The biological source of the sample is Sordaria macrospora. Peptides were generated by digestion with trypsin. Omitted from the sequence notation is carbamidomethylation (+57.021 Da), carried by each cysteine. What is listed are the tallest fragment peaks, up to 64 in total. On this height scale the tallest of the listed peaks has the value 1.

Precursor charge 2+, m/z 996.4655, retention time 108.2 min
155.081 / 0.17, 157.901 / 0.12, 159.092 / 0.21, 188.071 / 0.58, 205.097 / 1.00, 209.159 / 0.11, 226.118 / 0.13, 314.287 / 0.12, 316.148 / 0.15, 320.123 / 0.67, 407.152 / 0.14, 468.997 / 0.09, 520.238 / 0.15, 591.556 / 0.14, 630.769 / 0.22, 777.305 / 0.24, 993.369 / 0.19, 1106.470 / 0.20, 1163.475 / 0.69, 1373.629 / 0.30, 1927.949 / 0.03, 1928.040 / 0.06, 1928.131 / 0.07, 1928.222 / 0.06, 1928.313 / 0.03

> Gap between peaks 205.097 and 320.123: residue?
A difference of 115.026 is observed; it matches aspartate (D), residue mass 115.027.

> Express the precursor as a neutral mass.
(m/z − 1.00728) × 2 = 1990.916 Da.

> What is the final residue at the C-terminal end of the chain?
Tryptophan, i.e. W.

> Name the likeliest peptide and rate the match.
GPASADYDTDLGPLVLSDW
Conf.: very strong

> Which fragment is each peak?
205.097 y(1) +W; 320.123 y(2) +D; 407.152 y(3) +S; 520.238 y(4) +L; 155.081 b(2) +GP; 226.118 b(3) +A; 777.305 b(8); 993.369 b(10) +TD; 1106.470 b(11) +L; 1163.475 b(12) +G; 1373.629 b(14) +PL; 316.148 int LSD; 159.092 imm. W

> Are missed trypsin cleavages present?
No missed sites.

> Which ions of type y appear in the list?
y1, y2, y3 and y4.